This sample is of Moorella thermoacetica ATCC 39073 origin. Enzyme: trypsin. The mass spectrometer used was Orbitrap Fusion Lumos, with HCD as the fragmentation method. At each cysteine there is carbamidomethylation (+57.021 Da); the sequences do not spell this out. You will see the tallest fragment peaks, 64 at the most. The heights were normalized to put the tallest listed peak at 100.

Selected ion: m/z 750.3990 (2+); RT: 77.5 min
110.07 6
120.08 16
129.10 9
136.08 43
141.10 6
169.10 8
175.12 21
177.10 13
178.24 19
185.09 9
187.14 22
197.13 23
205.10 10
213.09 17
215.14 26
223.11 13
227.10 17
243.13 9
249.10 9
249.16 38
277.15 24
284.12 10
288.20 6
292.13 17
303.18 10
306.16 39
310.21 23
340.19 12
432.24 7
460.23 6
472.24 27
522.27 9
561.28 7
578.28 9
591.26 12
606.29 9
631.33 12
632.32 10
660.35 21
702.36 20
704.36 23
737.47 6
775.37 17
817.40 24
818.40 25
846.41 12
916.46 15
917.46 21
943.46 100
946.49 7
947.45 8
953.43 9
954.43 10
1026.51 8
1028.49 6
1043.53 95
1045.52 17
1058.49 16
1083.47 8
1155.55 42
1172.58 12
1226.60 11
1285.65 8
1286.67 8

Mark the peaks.
175.12 [y1 +R], 460.23 [y4 +NGN], 591.26 [y5 +M], 704.36 [y6 +I], 946.49 [y8 +EI], 1043.53 [y9 +P], 522.27 [y9^2], 1172.58 [y10 +E], 1285.65 [y11 +L], 215.14 [b2 +IT], 1026.51 [y9-NH3], 1155.55 [y10-NH3], 578.28 [y10-NH3^2], 197.13 [b2-H2O], 310.21 [b3-H2O], 187.14 [a2], 340.19 [internal LEP], 1286.67 [y11 isotope]

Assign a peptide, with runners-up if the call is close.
{"ITLEPEIIMNGNR": 0.99}
Probable second peptide in the scan: GFSYQVDAPLDMR (2+, m/z 749.85): 205.10 [b2], 292.13 [b3], 306.16 [y2], 631.33 [y5], 702.36 [y6], 916.46 [y8]